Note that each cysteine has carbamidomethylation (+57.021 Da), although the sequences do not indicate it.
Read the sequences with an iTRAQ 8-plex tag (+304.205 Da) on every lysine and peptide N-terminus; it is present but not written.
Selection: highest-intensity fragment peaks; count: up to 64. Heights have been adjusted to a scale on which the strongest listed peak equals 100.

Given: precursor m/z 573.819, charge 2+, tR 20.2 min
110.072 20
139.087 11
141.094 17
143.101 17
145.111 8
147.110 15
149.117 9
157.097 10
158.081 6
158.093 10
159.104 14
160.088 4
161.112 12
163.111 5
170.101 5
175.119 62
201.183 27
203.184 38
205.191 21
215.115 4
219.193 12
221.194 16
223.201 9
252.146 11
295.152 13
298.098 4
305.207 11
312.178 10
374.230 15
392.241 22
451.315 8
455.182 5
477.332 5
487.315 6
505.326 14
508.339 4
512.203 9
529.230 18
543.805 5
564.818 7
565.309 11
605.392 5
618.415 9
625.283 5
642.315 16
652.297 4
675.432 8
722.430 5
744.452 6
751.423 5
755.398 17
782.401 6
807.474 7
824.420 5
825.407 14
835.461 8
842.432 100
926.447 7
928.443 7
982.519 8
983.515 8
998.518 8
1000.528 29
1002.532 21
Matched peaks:
ion	m/z
y1 +R	175.119
y2 +H	312.178
y4 +GC	529.230
y5 +L	642.315
y6 +L	755.398
b1 +S	392.241
b2 +L	505.326
b3 +L	618.415
b4 +G	675.432
b5 +C	835.461
y1-NH3	158.093
y2-NH3	295.152
y3-NH3	455.182
y4-NH3	512.203
y5-NH3	625.283
b2-H2O	487.315
a2	477.332
a5	807.474
parent-H2O^2+	564.818
parent-NH3^2+	565.309
Imm-H	110.072
Possible sequences: {"SLLGCHR": "high"}
Modifications: only the fixed ones
Elemental formula: C41[13C]7H83N16[15N]O13S
Monoisotopic mass: 1145.6282 Da
Cleavages seen: 6 of 6
Precursor neutral mass: 1145.623 Da
Peptide ends: one end was not made by the enzyme
Residues whose order the peaks leave open: none

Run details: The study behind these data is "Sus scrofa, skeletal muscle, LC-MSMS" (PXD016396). The biological material was derived from Sus scrofa domesticus. Experimental condition: run type: fraction series; strain: Duroc x Landrace x Large White crossbred; material: longissimus dorsi skeletal muscle; multiplexed diets: control (1.31% lysine), lysine deficiency (0.83% lysine), lysine rescue, pooled reference; fraction: 8. Protease for the digest: trypsin. Which instrument and fragmentation? Orbitrap Fusion and HCD.